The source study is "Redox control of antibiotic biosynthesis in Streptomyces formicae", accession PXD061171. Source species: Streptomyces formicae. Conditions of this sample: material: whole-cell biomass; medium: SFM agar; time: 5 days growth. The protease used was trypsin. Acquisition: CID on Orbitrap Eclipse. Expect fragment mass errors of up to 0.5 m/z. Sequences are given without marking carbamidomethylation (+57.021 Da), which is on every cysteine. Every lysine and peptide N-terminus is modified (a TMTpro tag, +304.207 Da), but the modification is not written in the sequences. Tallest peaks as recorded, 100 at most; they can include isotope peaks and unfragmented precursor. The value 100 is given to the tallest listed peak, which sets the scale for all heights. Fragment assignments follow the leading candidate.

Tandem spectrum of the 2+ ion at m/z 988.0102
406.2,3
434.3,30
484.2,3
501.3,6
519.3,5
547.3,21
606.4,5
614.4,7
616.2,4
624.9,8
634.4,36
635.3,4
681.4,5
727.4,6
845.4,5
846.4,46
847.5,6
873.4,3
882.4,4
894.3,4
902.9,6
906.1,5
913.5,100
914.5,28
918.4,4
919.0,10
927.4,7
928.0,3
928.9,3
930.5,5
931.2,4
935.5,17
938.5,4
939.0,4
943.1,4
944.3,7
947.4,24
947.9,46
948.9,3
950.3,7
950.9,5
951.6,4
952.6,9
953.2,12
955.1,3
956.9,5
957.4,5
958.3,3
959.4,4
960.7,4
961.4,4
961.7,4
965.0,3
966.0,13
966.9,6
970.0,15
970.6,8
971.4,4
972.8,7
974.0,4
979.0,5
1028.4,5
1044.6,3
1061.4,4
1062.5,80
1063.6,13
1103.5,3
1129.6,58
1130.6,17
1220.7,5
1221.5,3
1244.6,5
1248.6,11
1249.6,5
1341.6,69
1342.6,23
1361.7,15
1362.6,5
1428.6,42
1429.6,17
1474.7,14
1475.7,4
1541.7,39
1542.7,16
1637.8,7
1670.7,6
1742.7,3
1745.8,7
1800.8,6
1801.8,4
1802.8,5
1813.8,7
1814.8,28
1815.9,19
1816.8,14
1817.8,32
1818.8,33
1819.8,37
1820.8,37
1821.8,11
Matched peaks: y(3) +YYR = 501.3; y(4) +L = 614.4; y(5) +I = 727.4; y(6) +W = 913.5; y(7) +D = 1028.4; y(8) +T = 1129.6; y(9) +D = 1244.6; y(10) +P = 1341.6; y(11) +S = 1428.6; y(12) +L = 1541.7; b(1) +E = 434.3; b(2) +L = 547.3; b(3) +S = 634.4; b(5) +PD = 846.4; b(6) +T = 947.4; b(7) +D = 1062.5; b(8) +W = 1248.6; b(9) +I = 1361.7; b(10) +L = 1474.7; b(11) +Y = 1637.8; b(12) +Y = 1800.8; y(3)-NH3 = 484.2; b(7)-H2O = 1044.6; a(1) = 406.2; a(2) = 519.3; a(3) = 606.4; precursor-H2O^2+ = 979.0; b(3) M+1 = 635.3; b(5) M+1 = 847.5; y(6) M+1 = 914.5; b(7) M+1 = 1063.6; y(8) M+1 = 1130.6; b(8) M+1 = 1249.6; y(10) M+1 = 1342.6; b(9) M+1 = 1362.6; y(11) M+1 = 1429.6; b(10) M+1 = 1475.7; y(12) M+1 = 1542.7; b(12) M+1 = 1801.8
Best candidate: ELSPDTDWILYYR
Posterior probability: 99%
Modifications: only the fixed ones
Explained intensity: 59%
Bond coverage: 12 of 12
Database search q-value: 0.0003
Protein match: Uncharacterized protein (KY5_3497c, A0A291QAL7)
Taxon: Streptomyces formicae
Residues whose order the peaks leave open: none